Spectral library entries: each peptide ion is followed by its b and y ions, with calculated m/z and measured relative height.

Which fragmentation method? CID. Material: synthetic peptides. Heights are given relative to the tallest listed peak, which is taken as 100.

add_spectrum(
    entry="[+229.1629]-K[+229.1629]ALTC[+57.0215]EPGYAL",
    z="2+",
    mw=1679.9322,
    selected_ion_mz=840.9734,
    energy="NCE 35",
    x=[775.426, 739.908, 658.465, 1161.670, 581.339, 520.277, 629.865, 771.549, 587.428, 809.350, 872.597, 1032.628, 516.817, 649.319, 1315.744],
    i=[100, 99, 43, 35, 31, 17, 10, 6, 5, 4, 4, 4, 2, 2, 1],
    label=["b10++", "b9++", "b2", "b6", "b6++", "y5", "b7++", "b3", "b1", "y7", "b4", "b5", "b5++", "y6", "b8"]
)

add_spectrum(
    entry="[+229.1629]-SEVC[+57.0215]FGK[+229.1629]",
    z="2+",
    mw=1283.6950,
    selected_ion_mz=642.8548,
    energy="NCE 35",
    x=[446.245, 740.396, 839.465, 545.313, 580.366, 433.297, 705.344, 968.507, 852.412, 376.276, 909.434, 317.202],
    i=[100, 94, 84, 54, 53, 48, 43, 35, 28, 25, 21, 20],
    label=["b2", "y4", "y5", "b3", "y3", "y2", "b4", "y6", "b5", "y1", "b6", "b1"]
)

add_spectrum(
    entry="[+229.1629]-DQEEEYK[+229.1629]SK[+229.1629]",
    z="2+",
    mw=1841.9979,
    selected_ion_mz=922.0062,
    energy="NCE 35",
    x=[734.372, 1370.757, 473.256, 685.882, 345.197, 376.276, 690.856, 463.308, 860.383, 1467.737, 602.298, 1498.815, 621.361, 749.911, 820.566, 1112.672, 731.341],
    i=[100, 41, 40, 26, 23, 17, 15, 7, 5, 5, 4, 4, 3, 3, 3, 2, 1],
    label=["b8++", "y7", "b2", "y7++", "b1", "y1", "b7++", "y2", "b5", "b8", "b3", "y8", "y6++", "y8++", "y3", "y5", "b4"]
)

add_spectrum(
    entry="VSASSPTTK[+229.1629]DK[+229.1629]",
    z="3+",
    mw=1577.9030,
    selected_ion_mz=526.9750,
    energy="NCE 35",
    x=[574.358, 617.874, 661.390, 696.909, 491.303, 740.425, 376.276, 544.811, 424.784, 432.209, 475.308, 187.108, 258.145, 345.177, 602.325, 731.357, 630.309],
    i=[100, 28, 27, 27, 12, 10, 5, 5, 4, 4, 4, 2, 2, 2, 2, 2, 1],
    label=["y6++", "y7++", "y8++", "y9++", "y2", "y10++", "y1", "b9++", "y3++", "b5", "y4++", "b2", "b3", "b4", "b10++", "b8", "b7"]
)

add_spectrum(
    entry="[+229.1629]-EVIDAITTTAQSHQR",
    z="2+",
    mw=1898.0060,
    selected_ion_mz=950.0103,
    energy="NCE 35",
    x=[686.392, 1213.628, 928.460, 1029.507, 870.513, 757.429, 1142.591, 1328.655, 458.281, 1441.739, 359.213, 571.365, 827.412, 862.954, 1540.808, 726.364, 527.268, 971.561, 1724.902, 655.327, 798.925, 1459.784, 1372.752, 440.236, 721.373, 1072.609, 1596.843, 571.799, 303.178, 607.318, 770.908, 1244.694],
    i=[100, 89, 79, 46, 34, 32, 25, 24, 23, 19, 18, 16, 13, 11, 11, 9, 8, 8, 8, 7, 5, 5, 4, 3, 3, 3, 3, 2, 1, 1, 1, 1],
    label=["b4", "y11", "y8", "y9", "b6", "b5", "y10", "y12", "b2", "y13", "b1", "b3", "y7", "b14++", "y14", "y6", "y4", "b7", "b14", "y5", "b13++", "b12", "b11", "y3", "y13++", "b8", "b13", "y10++", "y2", "y11++", "y14++", "b10"]
)

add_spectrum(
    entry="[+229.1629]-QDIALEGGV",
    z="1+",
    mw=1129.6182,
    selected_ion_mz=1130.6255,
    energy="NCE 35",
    x=[899.504, 770.461, 657.377, 473.256, 586.340, 956.525, 1013.547, 358.229, 474.256, 658.377],
    i=[100, 54, 47, 41, 29, 29, 28, 5, 2, 2],
    label=["b6", "b5", "b4", "b2", "b3", "b7", "b8", "b1", "y5", "y7"]
)

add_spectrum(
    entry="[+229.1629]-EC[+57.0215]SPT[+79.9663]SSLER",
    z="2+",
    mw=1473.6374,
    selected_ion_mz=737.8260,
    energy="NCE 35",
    x=[591.310, 606.275, 504.278, 1300.533, 519.243, 703.328, 359.213, 772.324, 417.246, 869.376, 884.342, 956.408, 558.723, 304.162, 1058.406, 1116.439, 386.665, 971.374, 1171.490],
    i=[100, 27, 22, 15, 14, 12, 11, 10, 8, 8, 8, 7, 4, 3, 3, 3, 2, 2, 2],
    label=["y5", "b3", "y4", "b9", "b2", "b4", "b1", "y6", "y3", "y7", "b5", "y8", "y9++", "y2", "b7", "y9", "y6++", "b6", "b8"]
)

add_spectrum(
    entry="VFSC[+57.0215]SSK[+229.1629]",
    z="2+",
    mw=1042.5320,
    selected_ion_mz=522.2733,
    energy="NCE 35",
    x=[494.207, 399.205, 797.402, 550.340, 463.308, 376.276, 472.739, 247.144, 710.370, 334.176, 355.689, 581.239, 668.271],
    i=[100, 24, 21, 17, 14, 10, 9, 8, 7, 3, 3, 2, 2],
    label=["b4", "y5++", "y5", "y3", "y2", "y1", "y6++", "b2", "y4", "b3", "y4++", "b5", "b6"]
)

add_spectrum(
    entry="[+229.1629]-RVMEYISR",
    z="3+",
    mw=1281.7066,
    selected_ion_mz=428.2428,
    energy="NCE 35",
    x=[538.298, 554.805, 373.215, 511.289, 375.235, 454.747, 262.151, 667.341, 175.119, 399.694, 193.639, 308.694, 386.271, 131.579, 243.174, 485.340, 798.381, 908.486, 269.653, 449.229, 897.450],
    i=[100, 100, 96, 83, 61, 61, 43, 35, 30, 30, 17, 13, 13, 9, 9, 9, 9, 9, 4, 4, 4],
    label=["y4", "b7++", "b4++", "b6++", "y3", "b5++", "y2", "y5", "y1", "y6++", "b1++", "b3++", "b1", "y2++", "b2++", "b2", "y6", "b5", "y4++", "y7++", "y7"]
)

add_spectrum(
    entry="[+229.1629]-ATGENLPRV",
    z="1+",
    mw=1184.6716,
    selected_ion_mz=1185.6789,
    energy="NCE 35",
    x=[815.446, 702.362, 598.367, 1068.600, 588.319, 484.324, 784.431, 885.479, 371.240, 912.499, 402.255, 459.276, 727.410],
    i=[100, 73, 50, 44, 19, 8, 7, 7, 5, 5, 4, 4, 2],
    label=["b6", "b5", "y5", "b8", "b4", "y4", "y7", "y8", "y3", "b7", "b2", "b3", "y6"]
)

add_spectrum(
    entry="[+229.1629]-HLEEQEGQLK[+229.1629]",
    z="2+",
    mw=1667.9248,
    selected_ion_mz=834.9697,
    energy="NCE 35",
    x=[674.440, 738.398, 1189.626, 995.500, 1302.710, 609.356, 1060.584, 367.229, 376.276, 803.482, 931.541, 480.313, 1180.580, 1293.664, 489.360, 866.457, 1052.521, 617.418, 433.732, 498.253, 590.793, 526.764, 651.859],
    i=[100, 72, 71, 70, 70, 69, 69, 54, 53, 51, 44, 40, 39, 39, 34, 33, 14, 13, 3, 3, 3, 2, 1],
    label=["y4", "b4", "y8", "b6", "y9", "b3", "y7", "b1", "y1", "y5", "y6", "b2", "b8", "b9", "y2", "b5", "b7", "y3", "b5++", "b6++", "b8++", "b7++", "y9++"]
)

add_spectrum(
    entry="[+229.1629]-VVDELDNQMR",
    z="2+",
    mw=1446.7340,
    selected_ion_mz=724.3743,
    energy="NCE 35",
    x=[548.261, 900.488, 543.334, 905.415, 1119.510, 672.377, 329.239, 776.372, 1020.441, 785.461, 1273.630, 428.307, 1142.589, 663.288, 1014.531, 560.259, 306.159, 434.218],
    i=[100, 85, 71, 61, 27, 26, 18, 16, 15, 14, 12, 11, 8, 7, 6, 2, 1, 1],
    label=["y4", "b6", "b3", "y7", "y9", "b4", "b1", "y6", "y8", "b5", "b9", "b2", "b8", "y5", "b7", "y9++", "y2", "y3"]
)